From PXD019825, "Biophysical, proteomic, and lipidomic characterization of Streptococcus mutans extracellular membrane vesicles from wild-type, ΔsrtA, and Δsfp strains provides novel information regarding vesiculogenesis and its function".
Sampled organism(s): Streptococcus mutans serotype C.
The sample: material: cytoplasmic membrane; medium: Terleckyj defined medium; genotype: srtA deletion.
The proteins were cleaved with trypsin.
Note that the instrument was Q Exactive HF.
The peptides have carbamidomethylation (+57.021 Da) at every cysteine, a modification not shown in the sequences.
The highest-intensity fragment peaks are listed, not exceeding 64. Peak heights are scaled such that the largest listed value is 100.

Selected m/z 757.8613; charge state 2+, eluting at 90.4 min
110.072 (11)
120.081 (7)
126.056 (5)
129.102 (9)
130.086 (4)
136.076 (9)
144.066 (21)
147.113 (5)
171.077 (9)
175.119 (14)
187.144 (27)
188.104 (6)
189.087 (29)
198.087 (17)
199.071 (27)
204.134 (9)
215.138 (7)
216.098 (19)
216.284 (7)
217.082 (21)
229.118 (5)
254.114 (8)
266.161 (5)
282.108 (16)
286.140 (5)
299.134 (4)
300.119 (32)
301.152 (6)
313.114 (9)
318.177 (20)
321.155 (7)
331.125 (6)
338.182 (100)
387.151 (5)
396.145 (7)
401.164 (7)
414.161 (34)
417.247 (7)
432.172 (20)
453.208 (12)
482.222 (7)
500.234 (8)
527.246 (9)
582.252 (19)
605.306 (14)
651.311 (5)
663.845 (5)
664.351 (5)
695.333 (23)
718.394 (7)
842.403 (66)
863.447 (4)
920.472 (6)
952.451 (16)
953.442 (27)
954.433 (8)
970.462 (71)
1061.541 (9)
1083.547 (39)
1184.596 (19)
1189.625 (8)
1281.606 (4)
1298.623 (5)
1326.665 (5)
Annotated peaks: y_1 +R = 175.119, y_2 +Y = 338.182, y_3 +D = 453.208, y_4 +E = 582.252, y_5 +I = 695.333, y_6 +F = 842.403, y_7 +Q = 970.462, y_8 +L = 1083.547, y_9 +T = 1184.596, b_2 +DT = 217.082, b_3 +N = 331.125, b_4 +T = 432.172, y_2-NH3 = 321.155, y_7-H2O = 952.451, y_7-NH3 = 953.442, y_10-NH3 = 1281.606, b_2-H2O = 199.071, b_3-H2O = 313.114, b_4-H2O = 414.161, b_5-H2O = 527.246, a_2 = 189.087, internal-TL-CO = 187.144, internal-TN-CO = 188.104, internal-TN-H2O = 198.087, internal-TL = 215.138, internal-TN = 216.098, immonium F = 120.081, immonium Y = 136.076
Plausible peptides:
#1 DTNTLQFIEDYR | 99%
Molecular formula: C66H99N17O24
Mass error: +2.1 ppm
Intensity explained: 68%
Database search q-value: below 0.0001
Observed mass: 1513.708 Da
Stretches of unproven order: D1-T2
Probable second peptide in the scan: DTTIDGLDIHKDDILGMVNGK [z=3] - y_1 = 147.113, y_2 = 204.134, y_3 = 318.177, y_4 = 417.247, y_6 = 605.306, y_7 = 718.394, y_11 = 1189.625